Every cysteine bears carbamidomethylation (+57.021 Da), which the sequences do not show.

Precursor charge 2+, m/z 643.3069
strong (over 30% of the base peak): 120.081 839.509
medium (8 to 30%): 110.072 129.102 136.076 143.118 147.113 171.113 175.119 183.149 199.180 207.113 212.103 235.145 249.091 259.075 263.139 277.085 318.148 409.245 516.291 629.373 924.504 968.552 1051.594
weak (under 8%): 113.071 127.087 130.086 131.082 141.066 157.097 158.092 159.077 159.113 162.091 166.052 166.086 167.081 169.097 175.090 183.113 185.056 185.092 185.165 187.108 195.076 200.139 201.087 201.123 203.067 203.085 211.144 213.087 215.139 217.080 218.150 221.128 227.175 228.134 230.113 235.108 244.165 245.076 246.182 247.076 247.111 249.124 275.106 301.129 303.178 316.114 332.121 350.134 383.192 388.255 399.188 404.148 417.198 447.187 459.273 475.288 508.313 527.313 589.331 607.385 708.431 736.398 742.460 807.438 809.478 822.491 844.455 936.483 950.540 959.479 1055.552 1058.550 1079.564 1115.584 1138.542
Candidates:
- FSDEAFNSGIAK (99%)
Theoretical neutral mass: 1284.5986 Da
Error: +0.5 ppm
Explained intensity: 20%
Precursor neutral mass: 1284.599 Da
Termini: one end was not made by the enzyme
Residues whose order the peaks leave open: G9-I10
Identified fragments:
imm. F: 120.081
y1-H2O: 129.102
y1-NH3: 130.086
y1: 147.113
y2-H2O: 200.139
y2-NH3: 201.123
a2: 207.113
y2: 218.150
b2: 235.108
b3-H2O: 332.121
b3: 350.134
y4: 388.255
y5: 475.288
y6: 589.331
y7: 736.398
y8: 807.438
y9: 936.483
y11: 1138.542

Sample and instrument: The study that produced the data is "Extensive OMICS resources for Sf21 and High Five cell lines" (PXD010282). Species listed for the study: Spodoptera frugiperda and Trichoplusia ni. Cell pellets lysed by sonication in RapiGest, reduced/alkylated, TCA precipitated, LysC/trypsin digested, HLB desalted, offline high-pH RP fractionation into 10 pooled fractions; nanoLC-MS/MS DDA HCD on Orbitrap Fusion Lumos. Digestion of the proteins employed trypsin. Multiply charged fragments may be listed at their singly charged m/z, since the data were charge-deconvoluted.